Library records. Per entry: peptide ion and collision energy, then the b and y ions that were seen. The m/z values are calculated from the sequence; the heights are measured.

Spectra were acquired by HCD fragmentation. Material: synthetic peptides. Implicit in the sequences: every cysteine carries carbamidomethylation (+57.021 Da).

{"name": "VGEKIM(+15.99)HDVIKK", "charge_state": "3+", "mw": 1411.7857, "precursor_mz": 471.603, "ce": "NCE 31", "peaks": [
  {"Mz": 147.1128, "height": 24, "assignment": "y1"},
  {"Mz": 157.0972, "height": 10, "assignment": "b2"},
  {"Mz": 275.2078, "height": 13, "assignment": "y2"},
  {"Mz": 286.1397, "height": 2, "assignment": "b3"},
  {"Mz": 370.2267, "height": 2, "assignment": "y6++"},
  {"Mz": 388.2918, "height": 5, "assignment": "y3"},
  {"Mz": 406.2102, "height": 4, "assignment": "b7++"},
  {"Mz": 414.2347, "height": 1, "assignment": "b4"},
  {"Mz": 443.7444, "height": 2, "assignment": "y7++"},
  {"Mz": 463.7237, "height": 18, "assignment": "b8++"},
  {"Mz": 487.3603, "height": 9, "assignment": "y4"},
  {"Mz": 500.2864, "height": 4, "assignment": "y8++"},
  {"Mz": 513.2579, "height": 8, "assignment": "b9++"},
  {"Mz": 527.3188, "height": 1, "assignment": "b5"},
  {"Mz": 564.3339, "height": 12, "assignment": "y9++"},
  {"Mz": 569.7999, "height": 5, "assignment": "b10++"},
  {"Mz": 602.3872, "height": 10, "assignment": "y5"},
  {"Mz": 628.8552, "height": 12, "assignment": "y10++"},
  {"Mz": 633.8474, "height": 2, "assignment": "b11++"},
  {"Mz": 657.3659, "height": 100, "assignment": "y11++"},
  {"Mz": 674.3542, "height": 2, "assignment": "b6"},
  {"Mz": 739.4461, "height": 4, "assignment": "y6"},
  {"Mz": 886.4815, "height": 3, "assignment": "y7"},
  {"Mz": 926.4400, "height": 4, "assignment": "b8"},
  {"Mz": 999.5656, "height": 2, "assignment": "y8"},
  {"Mz": 1025.5084, "height": 1, "assignment": "b9"},
  {"Mz": 1138.5925, "height": 2, "assignment": "b10"}
]}

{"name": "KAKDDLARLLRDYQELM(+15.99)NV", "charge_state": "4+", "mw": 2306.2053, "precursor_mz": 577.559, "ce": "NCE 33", "peaks": [
  {"Mz": 118.0863, "height": 18, "assignment": "y1"},
  {"Mz": 200.1394, "height": 6, "assignment": "b2"},
  {"Mz": 232.1292, "height": 20, "assignment": "y2"},
  {"Mz": 328.2343, "height": 2, "assignment": "b3"},
  {"Mz": 379.1646, "height": 2, "assignment": "y3"},
  {"Mz": 443.2613, "height": 2, "assignment": "b4"},
  {"Mz": 465.9404, "height": 1, "assignment": "b12+++"},
  {"Mz": 520.2949, "height": 1, "assignment": "b13+++"},
  {"Mz": 558.2882, "height": 6, "assignment": "b5"},
  {"Mz": 562.9810, "height": 15, "assignment": "b14+++"},
  {"Mz": 605.9952, "height": 100, "assignment": "b15+++"},
  {"Mz": 643.6899, "height": 85, "assignment": "b16+++"},
  {"Mz": 671.3723, "height": 10, "assignment": "b6"},
  {"Mz": 692.7017, "height": 53, "assignment": "b17+++"},
  {"Mz": 698.4070, "height": 9, "assignment": "b12++"},
  {"Mz": 730.7161, "height": 17, "assignment": "b18+++"},
  {"Mz": 843.9680, "height": 2, "assignment": "b14++"},
  {"Mz": 908.4892, "height": 14, "assignment": "b15++"},
  {"Mz": 932.9829, "height": 1, "assignment": "y15++"},
  {"Mz": 965.0312, "height": 8, "assignment": "b16++"},
  {"Mz": 1038.5490, "height": 2, "assignment": "b17++"}
]}

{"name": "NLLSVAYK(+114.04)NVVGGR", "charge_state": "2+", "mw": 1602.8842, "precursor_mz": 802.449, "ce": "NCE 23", "peaks": [
  {"Mz": 175.1190, "height": 6, "assignment": "y1"},
  {"Mz": 228.1343, "height": 40, "assignment": "b2"},
  {"Mz": 232.1404, "height": 17, "assignment": "y2"},
  {"Mz": 289.1619, "height": 71, "assignment": "y3"},
  {"Mz": 341.2183, "height": 48, "assignment": "b3"},
  {"Mz": 388.2303, "height": 33, "assignment": "y4"},
  {"Mz": 428.2504, "height": 23, "assignment": "b4"},
  {"Mz": 487.2987, "height": 7, "assignment": "y5"},
  {"Mz": 527.3188, "height": 9, "assignment": "b5"},
  {"Mz": 539.2936, "height": 4, "assignment": "y9++"},
  {"Mz": 588.8278, "height": 5, "assignment": "y10++"},
  {"Mz": 598.3559, "height": 22, "assignment": "b6"},
  {"Mz": 601.3416, "height": 40, "assignment": "y6"},
  {"Mz": 632.3439, "height": 28, "assignment": "y11++"},
  {"Mz": 688.8859, "height": 67, "assignment": "y12++"},
  {"Mz": 745.4279, "height": 40, "assignment": "y13++"},
  {"Mz": 761.4192, "height": 7, "assignment": "b7"},
  {"Mz": 843.4796, "height": 39, "assignment": "y7"},
  {"Mz": 1003.5571, "height": 19, "assignment": "b8"},
  {"Mz": 1006.5428, "height": 63, "assignment": "y8"},
  {"Mz": 1077.5800, "height": 100, "assignment": "y9"},
  {"Mz": 1117.6000, "height": 4, "assignment": "b9"},
  {"Mz": 1176.6484, "height": 25, "assignment": "y10"},
  {"Mz": 1216.6685, "height": 14, "assignment": "b10"},
  {"Mz": 1263.6804, "height": 60, "assignment": "y11"},
  {"Mz": 1315.7368, "height": 32, "assignment": "b11"},
  {"Mz": 1372.7583, "height": 9, "assignment": "b12"},
  {"Mz": 1376.7645, "height": 13, "assignment": "y12"},
  {"Mz": 1429.7798, "height": 3, "assignment": "b13"}
]}

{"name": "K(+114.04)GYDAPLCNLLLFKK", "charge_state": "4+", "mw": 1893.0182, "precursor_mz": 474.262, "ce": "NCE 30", "peaks": [
  {"Mz": 147.1128, "height": 12, "assignment": "y1"},
  {"Mz": 275.2078, "height": 12, "assignment": "y2"},
  {"Mz": 289.6321, "height": 6, "assignment": "b4++"},
  {"Mz": 300.1666, "height": 18, "assignment": "b2"},
  {"Mz": 325.1506, "height": 5, "assignment": "b5++"},
  {"Mz": 415.9178, "height": 20, "assignment": "y10+++"},
  {"Mz": 422.2762, "height": 15, "assignment": "y3"},
  {"Mz": 463.2299, "height": 16, "assignment": "b3"},
  {"Mz": 518.3046, "height": 19, "assignment": "y8++"},
  {"Mz": 535.3602, "height": 31, "assignment": "y4"},
  {"Mz": 574.8466, "height": 22, "assignment": "y9++"},
  {"Mz": 578.2569, "height": 54, "assignment": "b4"},
  {"Mz": 623.3730, "height": 100, "assignment": "y10++"},
  {"Mz": 648.4443, "height": 16, "assignment": "y5"},
  {"Mz": 649.2940, "height": 34, "assignment": "b5"},
  {"Mz": 658.8916, "height": 12, "assignment": "y11++"},
  {"Mz": 716.4050, "height": 6, "assignment": "y12++"},
  {"Mz": 761.5284, "height": 5, "assignment": "y6"},
  {"Mz": 875.5713, "height": 12, "assignment": "y7"},
  {"Mz": 1035.6019, "height": 23, "assignment": "y8"},
  {"Mz": 1148.6860, "height": 5, "assignment": "y9"}
]}

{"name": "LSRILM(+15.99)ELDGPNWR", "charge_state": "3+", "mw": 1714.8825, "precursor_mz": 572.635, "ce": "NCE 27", "peaks": [
  {"Mz": 175.1190, "height": 3, "assignment": "y1"},
  {"Mz": 201.1234, "height": 3, "assignment": "b2"},
  {"Mz": 286.6506, "height": 13, "assignment": "y4++"},
  {"Mz": 292.2000, "height": 1, "assignment": "b5++"},
  {"Mz": 315.1613, "height": 8, "assignment": "y5++"},
  {"Mz": 357.2245, "height": 3, "assignment": "b3"},
  {"Mz": 361.1983, "height": 3, "assignment": "y2"},
  {"Mz": 365.7177, "height": 13, "assignment": "b6++"},
  {"Mz": 372.6748, "height": 3, "assignment": "y6++"},
  {"Mz": 429.2169, "height": 1, "assignment": "y7++"},
  {"Mz": 430.2390, "height": 35, "assignment": "b7++"},
  {"Mz": 470.3085, "height": 5, "assignment": "b4"},
  {"Mz": 475.2412, "height": 5, "assignment": "y3"},
  {"Mz": 486.7810, "height": 6, "assignment": "b8++"},
  {"Mz": 544.2944, "height": 9, "assignment": "b9++"},
  {"Mz": 572.2939, "height": 41, "assignment": "y4"},
  {"Mz": 583.3926, "height": 15, "assignment": "b5"},
  {"Mz": 629.3154, "height": 62, "assignment": "y5"},
  {"Mz": 730.4280, "height": 15, "assignment": "b6"},
  {"Mz": 744.3423, "height": 100, "assignment": "y6"},
  {"Mz": 758.3904, "height": 3, "assignment": "y12++"},
  {"Mz": 801.9065, "height": 7, "assignment": "y13++"},
  {"Mz": 857.4265, "height": 10, "assignment": "y7"},
  {"Mz": 859.4706, "height": 56, "assignment": "b7"},
  {"Mz": 972.5547, "height": 6, "assignment": "b8"},
  {"Mz": 986.4690, "height": 9, "assignment": "y8"},
  {"Mz": 1087.5817, "height": 6, "assignment": "b9"},
  {"Mz": 1144.6030, "height": 1, "assignment": "b10"}
]}

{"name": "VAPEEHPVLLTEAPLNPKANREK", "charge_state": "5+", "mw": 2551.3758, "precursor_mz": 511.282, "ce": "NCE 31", "peaks": [
  {"Mz": 147.1128, "height": 11, "assignment": "y1"},
  {"Mz": 171.1128, "height": 25, "assignment": "b2"},
  {"Mz": 373.2194, "height": 2, "assignment": "y6++"},
  {"Mz": 380.6848, "height": 1, "assignment": "b7++"},
  {"Mz": 389.5595, "height": 34, "assignment": "y10+++"},
  {"Mz": 413.2386, "height": 4, "assignment": "y11+++"},
  {"Mz": 421.7458, "height": 16, "assignment": "y7++"},
  {"Mz": 430.2191, "height": 2, "assignment": "b8++"},
  {"Mz": 432.2565, "height": 1, "assignment": "y3"},
  {"Mz": 478.7672, "height": 18, "assignment": "y8++"},
  {"Mz": 486.7611, "height": 5, "assignment": "b9++"},
  {"Mz": 535.3093, "height": 14, "assignment": "y9++"},
  {"Mz": 543.3031, "height": 3, "assignment": "b10++"},
  {"Mz": 546.2994, "height": 4, "assignment": "y4"},
  {"Mz": 583.8356, "height": 100, "assignment": "y10++"},
  {"Mz": 593.8270, "height": 1, "assignment": "b11++"},
  {"Mz": 598.3475, "height": 1, "assignment": "y16+++"},
  {"Mz": 617.3365, "height": 10, "assignment": "y5"},
  {"Mz": 619.3542, "height": 39, "assignment": "y11++"},
  {"Mz": 658.3483, "height": 2, "assignment": "b12++"},
  {"Mz": 663.3097, "height": 1, "assignment": "b6"},
  {"Mz": 676.3847, "height": 1, "assignment": "y18+++"},
  {"Mz": 683.8755, "height": 18, "assignment": "y12++"},
  {"Mz": 734.3994, "height": 20, "assignment": "y13++"},
  {"Mz": 745.4315, "height": 2, "assignment": "y6"},
  {"Mz": 790.9414, "height": 7, "assignment": "y14++"},
  {"Mz": 842.4843, "height": 21, "assignment": "y7"},
  {"Mz": 847.4834, "height": 4, "assignment": "y15++"},
  {"Mz": 859.4308, "height": 1, "assignment": "b8"},
  {"Mz": 945.5440, "height": 2, "assignment": "y17++"},
  {"Mz": 956.5272, "height": 5, "assignment": "y8"},
  {"Mz": 972.5149, "height": 4, "assignment": "b9"},
  {"Mz": 1069.6113, "height": 2, "assignment": "y9"},
  {"Mz": 1166.6641, "height": 3, "assignment": "y10"}
]}

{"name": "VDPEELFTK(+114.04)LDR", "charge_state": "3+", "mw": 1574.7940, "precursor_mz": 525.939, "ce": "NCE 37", "peaks": [
  {"Mz": 175.1190, "height": 53, "assignment": "y1"},
  {"Mz": 215.1026, "height": 56, "assignment": "b2"},
  {"Mz": 290.1459, "height": 33, "assignment": "y2"},
  {"Mz": 323.1876, "height": 5, "assignment": "y4++"},
  {"Mz": 373.7114, "height": 9, "assignment": "y5++"},
  {"Mz": 403.2299, "height": 77, "assignment": "y3"},
  {"Mz": 447.2456, "height": 6, "assignment": "y6++"},
  {"Mz": 503.7876, "height": 2, "assignment": "y7++"},
  {"Mz": 570.2406, "height": 3, "assignment": "b5"},
  {"Mz": 632.8303, "height": 1, "assignment": "y9++"},
  {"Mz": 645.3679, "height": 50, "assignment": "y4"},
  {"Mz": 681.3566, "height": 15, "assignment": "y10++"},
  {"Mz": 683.3246, "height": 4, "assignment": "b6"},
  {"Mz": 746.4155, "height": 92, "assignment": "y5"},
  {"Mz": 893.4839, "height": 100, "assignment": "y6"},
  {"Mz": 1006.5680, "height": 53, "assignment": "y7"},
  {"Mz": 1135.6106, "height": 58, "assignment": "y8"},
  {"Mz": 1264.6532, "height": 30, "assignment": "y9"}
]}

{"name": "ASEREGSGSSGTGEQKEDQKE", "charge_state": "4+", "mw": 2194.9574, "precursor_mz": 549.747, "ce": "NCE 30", "peaks": [
  {"Mz": 148.0604, "height": 9, "assignment": "y1"},
  {"Mz": 159.0764, "height": 68, "assignment": "b2"},
  {"Mz": 276.1554, "height": 14, "assignment": "y2"},
  {"Mz": 288.1190, "height": 5, "assignment": "b3"},
  {"Mz": 345.1647, "height": 17, "assignment": "y8+++"},
  {"Mz": 387.6725, "height": 9, "assignment": "b8++"},
  {"Mz": 388.6929, "height": 9, "assignment": "y6++"},
  {"Mz": 404.2140, "height": 29, "assignment": "y3"},
  {"Mz": 431.1885, "height": 10, "assignment": "b9++"},
  {"Mz": 444.2201, "height": 18, "assignment": "b4"},
  {"Mz": 452.7222, "height": 14, "assignment": "y7++"},
  {"Mz": 517.2435, "height": 19, "assignment": "y8++"},
  {"Mz": 545.7542, "height": 47, "assignment": "y9++"},
  {"Mz": 573.2627, "height": 12, "assignment": "b5"},
  {"Mz": 596.2780, "height": 26, "assignment": "y10++"},
  {"Mz": 624.7888, "height": 78, "assignment": "y11++"},
  {"Mz": 630.2842, "height": 44, "assignment": "b6"},
  {"Mz": 636.9558, "height": 23, "assignment": "y18+++"},
  {"Mz": 648.2835, "height": 17, "assignment": "y5"},
  {"Mz": 668.3047, "height": 100, "assignment": "y12++"},
  {"Mz": 679.9700, "height": 62, "assignment": "y19+++"},
  {"Mz": 708.9807, "height": 86, "assignment": "y20+++"},
  {"Mz": 711.8208, "height": 19, "assignment": "y13++"},
  {"Mz": 717.3162, "height": 38, "assignment": "b7"},
  {"Mz": 740.3315, "height": 23, "assignment": "y14++"},
  {"Mz": 774.3376, "height": 56, "assignment": "b8"},
  {"Mz": 776.3785, "height": 17, "assignment": "y6"},
  {"Mz": 861.3697, "height": 38, "assignment": "b9"}
]}

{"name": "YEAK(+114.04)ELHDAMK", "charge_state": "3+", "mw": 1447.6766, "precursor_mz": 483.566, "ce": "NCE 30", "peaks": [
  {"Mz": 147.1128, "height": 33, "assignment": "y1"},
  {"Mz": 278.1533, "height": 12, "assignment": "y2"},
  {"Mz": 293.1132, "height": 41, "assignment": "b2"},
  {"Mz": 301.1418, "height": 6, "assignment": "y5++"},
  {"Mz": 349.1904, "height": 20, "assignment": "y3"},
  {"Mz": 357.6838, "height": 8, "assignment": "y6++"},
  {"Mz": 364.1503, "height": 4, "assignment": "b3"},
  {"Mz": 422.2051, "height": 1, "assignment": "y7++"},
  {"Mz": 464.2173, "height": 25, "assignment": "y4"},
  {"Mz": 543.2740, "height": 33, "assignment": "y8++"},
  {"Mz": 578.7926, "height": 100, "assignment": "y9++"},
  {"Mz": 586.2725, "height": 9, "assignment": "b9++"},
  {"Mz": 601.2762, "height": 31, "assignment": "y5"},
  {"Mz": 606.2882, "height": 11, "assignment": "b4"},
  {"Mz": 643.3139, "height": 32, "assignment": "y10++"},
  {"Mz": 714.3604, "height": 20, "assignment": "y6"},
  {"Mz": 735.3308, "height": 2, "assignment": "b5"},
  {"Mz": 843.4029, "height": 35, "assignment": "y7"},
  {"Mz": 1085.5408, "height": 2, "assignment": "y8"},
  {"Mz": 1171.5378, "height": 1, "assignment": "b9"}
]}

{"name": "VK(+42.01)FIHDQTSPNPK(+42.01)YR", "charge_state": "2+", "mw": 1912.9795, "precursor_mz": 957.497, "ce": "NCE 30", "peaks": [
  {"Mz": 175.1190, "height": 24, "assignment": "y1"},
  {"Mz": 270.1812, "height": 100, "assignment": "b2"},
  {"Mz": 338.1823, "height": 13, "assignment": "y2"},
  {"Mz": 417.2496, "height": 99, "assignment": "b3"},
  {"Mz": 530.3337, "height": 17, "assignment": "b4"},
  {"Mz": 605.3406, "height": 38, "assignment": "y4"},
  {"Mz": 667.3926, "height": 28, "assignment": "b5"},
  {"Mz": 692.8339, "height": 67, "assignment": "y11++"},
  {"Mz": 719.3835, "height": 5, "assignment": "y5"},
  {"Mz": 749.3759, "height": 20, "assignment": "y12++"},
  {"Mz": 782.4196, "height": 28, "assignment": "b6"},
  {"Mz": 816.4363, "height": 66, "assignment": "y6"},
  {"Mz": 822.9101, "height": 33, "assignment": "y13++"},
  {"Mz": 903.4683, "height": 47, "assignment": "y7"},
  {"Mz": 907.9628, "height": 20, "assignment": "y14++"},
  {"Mz": 910.4781, "height": 17, "assignment": "b7"},
  {"Mz": 1004.5160, "height": 42, "assignment": "y8"},
  {"Mz": 1011.5258, "height": 13, "assignment": "b8"},
  {"Mz": 1098.5579, "height": 13, "assignment": "b9"},
  {"Mz": 1132.5746, "height": 57, "assignment": "y9"},
  {"Mz": 1247.6014, "height": 80, "assignment": "y10"},
  {"Mz": 1309.6536, "height": 10, "assignment": "b11"},
  {"Mz": 1384.6604, "height": 76, "assignment": "y11"},
  {"Mz": 1497.7445, "height": 15, "assignment": "y12"},
  {"Mz": 1576.8118, "height": 2, "assignment": "b13"},
  {"Mz": 1644.8129, "height": 17, "assignment": "y13"}
]}